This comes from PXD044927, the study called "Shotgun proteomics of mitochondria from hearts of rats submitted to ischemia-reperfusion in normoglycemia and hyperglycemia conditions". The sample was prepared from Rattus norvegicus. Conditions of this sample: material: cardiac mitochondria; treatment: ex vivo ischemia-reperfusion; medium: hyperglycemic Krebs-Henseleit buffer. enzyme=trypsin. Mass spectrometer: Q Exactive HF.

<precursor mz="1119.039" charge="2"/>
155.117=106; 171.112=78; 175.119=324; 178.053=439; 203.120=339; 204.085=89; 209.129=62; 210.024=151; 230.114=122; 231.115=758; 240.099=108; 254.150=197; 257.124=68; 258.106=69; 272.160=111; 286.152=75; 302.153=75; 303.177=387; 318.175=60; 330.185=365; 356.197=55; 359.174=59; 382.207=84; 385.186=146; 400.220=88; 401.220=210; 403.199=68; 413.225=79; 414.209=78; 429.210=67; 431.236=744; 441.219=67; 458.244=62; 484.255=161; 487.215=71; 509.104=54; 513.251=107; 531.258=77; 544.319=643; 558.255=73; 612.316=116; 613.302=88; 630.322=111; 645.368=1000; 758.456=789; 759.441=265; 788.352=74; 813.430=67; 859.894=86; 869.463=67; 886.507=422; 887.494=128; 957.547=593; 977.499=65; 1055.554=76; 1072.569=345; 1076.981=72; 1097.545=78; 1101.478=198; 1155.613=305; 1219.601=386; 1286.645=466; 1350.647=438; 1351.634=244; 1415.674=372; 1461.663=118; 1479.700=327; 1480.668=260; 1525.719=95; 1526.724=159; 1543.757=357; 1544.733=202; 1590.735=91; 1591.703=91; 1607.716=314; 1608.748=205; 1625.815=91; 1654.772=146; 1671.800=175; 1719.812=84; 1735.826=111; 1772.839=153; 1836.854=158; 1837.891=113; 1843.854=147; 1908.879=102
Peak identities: 175.119: y1, 303.177: y2, 431.236: y3, 544.319: y4, 645.368: y5, 758.456: y6, 886.507: y7, 957.547: y8, 1072.569: y9, 1219.601: y10, 1350.647: y11, 1479.700: y12, 1735.826: y14, 1836.854: y15, 231.115: b2, 330.185: b3, 401.220: b4, 630.322: b6, 286.152: y2-NH3, 413.225: y3-H2O, 414.209: y3-NH3, 1055.554: y9-NH3, 1155.613: y10-CH4SO, 1286.645: y11-CH4SO, 1543.757: y13-CH4SO, 1590.735: y13-NH3, 1671.800: y14-CH4SO, 859.894: y14-NH3²⁺, 484.255: b5-H2O, 612.316: b6-H2O, 613.302: b6-NH3, 203.120: a2, 171.112: internal VA, 230.114: internal TQ, 240.099: internal QE-H2O, 254.150: internal VAT-H2O, 257.124: internal QQ, 258.106: internal QE, 272.160: internal VAT, 302.153: internal MVA, 400.220: internal VATQ, 403.199: internal MVAT, 429.210: internal ATQQ, 487.215: internal TQQE
Suggested sequence: VMVATQQEMM[+15.9949]DAQLTLQQR (confidence 0.95)
Elemental formula: C91H157N27O32S3; Matched intensity: 68%; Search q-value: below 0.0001; Source protein: NADH dehydrogenase [ubiquinone] 1 beta subcomplex subunit 7 (Ndufb7, D3ZLT1); Position in protein: 38-56; Species: Rattus norvegicus; Measured neutral mass: 2236.063 Da; Residues whose order the peaks leave open: V1-M2